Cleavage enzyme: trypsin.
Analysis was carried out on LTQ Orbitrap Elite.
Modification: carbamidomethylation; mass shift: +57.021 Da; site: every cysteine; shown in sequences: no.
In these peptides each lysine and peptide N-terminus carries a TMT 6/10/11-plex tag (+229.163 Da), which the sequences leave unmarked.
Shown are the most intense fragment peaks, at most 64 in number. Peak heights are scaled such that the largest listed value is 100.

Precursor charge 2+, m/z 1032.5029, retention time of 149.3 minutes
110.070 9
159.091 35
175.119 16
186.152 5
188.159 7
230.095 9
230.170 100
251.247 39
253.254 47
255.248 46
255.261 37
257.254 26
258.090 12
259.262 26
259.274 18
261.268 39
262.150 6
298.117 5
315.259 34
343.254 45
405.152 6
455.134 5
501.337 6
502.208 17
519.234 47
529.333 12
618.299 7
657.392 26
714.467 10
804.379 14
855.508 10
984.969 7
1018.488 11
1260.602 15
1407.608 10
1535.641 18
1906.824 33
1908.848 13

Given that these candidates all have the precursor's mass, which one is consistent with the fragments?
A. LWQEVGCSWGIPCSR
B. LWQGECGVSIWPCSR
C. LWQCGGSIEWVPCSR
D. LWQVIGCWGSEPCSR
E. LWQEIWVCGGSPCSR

(C)
Looking at matched b and y ions, we get 7 for A, 7 for B, 11 for C, 7 for D and 7 for E.

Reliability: 99%
Interpreted peaks: 159.091: immonium W, 175.119: y1, 230.170: cleaved tag, 262.150: y2, 315.259: a1, 343.254: b1, 405.152: y3-NH3, 501.337: a2, 502.208: y4-NH3, 519.234: y4, 529.333: b2, 618.299: y5, 657.392: b3, 804.379: y6, 1018.488: b7, 1260.602: b9, 1407.608: y12